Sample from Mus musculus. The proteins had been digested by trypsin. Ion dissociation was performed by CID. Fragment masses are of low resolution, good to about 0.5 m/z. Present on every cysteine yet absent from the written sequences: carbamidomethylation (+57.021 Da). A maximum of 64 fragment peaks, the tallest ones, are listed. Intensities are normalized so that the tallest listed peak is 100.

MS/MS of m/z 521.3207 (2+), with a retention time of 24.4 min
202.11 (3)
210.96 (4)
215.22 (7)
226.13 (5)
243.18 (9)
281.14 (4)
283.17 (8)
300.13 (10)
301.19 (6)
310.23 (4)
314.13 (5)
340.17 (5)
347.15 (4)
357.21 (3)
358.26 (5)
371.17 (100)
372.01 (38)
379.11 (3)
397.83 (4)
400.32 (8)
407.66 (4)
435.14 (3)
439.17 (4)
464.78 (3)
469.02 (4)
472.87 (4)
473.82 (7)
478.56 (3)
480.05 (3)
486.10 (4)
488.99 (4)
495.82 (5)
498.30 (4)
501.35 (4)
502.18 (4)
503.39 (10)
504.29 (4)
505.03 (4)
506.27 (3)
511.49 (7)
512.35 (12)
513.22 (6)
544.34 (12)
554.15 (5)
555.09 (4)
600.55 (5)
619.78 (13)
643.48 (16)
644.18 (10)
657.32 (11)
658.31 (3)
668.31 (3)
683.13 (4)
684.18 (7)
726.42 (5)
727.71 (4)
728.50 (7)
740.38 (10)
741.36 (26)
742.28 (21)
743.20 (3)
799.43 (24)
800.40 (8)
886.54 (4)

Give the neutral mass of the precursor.
Applying (m/z − 1.00728) × 2 yields 1040.627 Da.

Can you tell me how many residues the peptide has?
10 residues.

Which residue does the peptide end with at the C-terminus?
Lysine, written K.

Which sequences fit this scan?
#1 LEAALGEAK(+6.02)K(+6.02) (confidence 99%)

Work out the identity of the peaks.
- a2, 215.22
- b2, 243.18
- b3, 314.13
- a4, 357.21
- y3, 358.26
- y8++, 400.32
- b5, 498.30
- precursor-H2O++, 512.35
- y5, 544.34
- y6, 657.32
- y6 13C, 658.31
- b7, 684.18
- y7, 728.50
- y8, 799.43
- y8 13C, 800.40

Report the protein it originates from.
Prelamin-A/C (Lmna, P48678), residues 172 to 181.

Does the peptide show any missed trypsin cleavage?
There are none.

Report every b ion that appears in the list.
b2, b3, b5 and b7.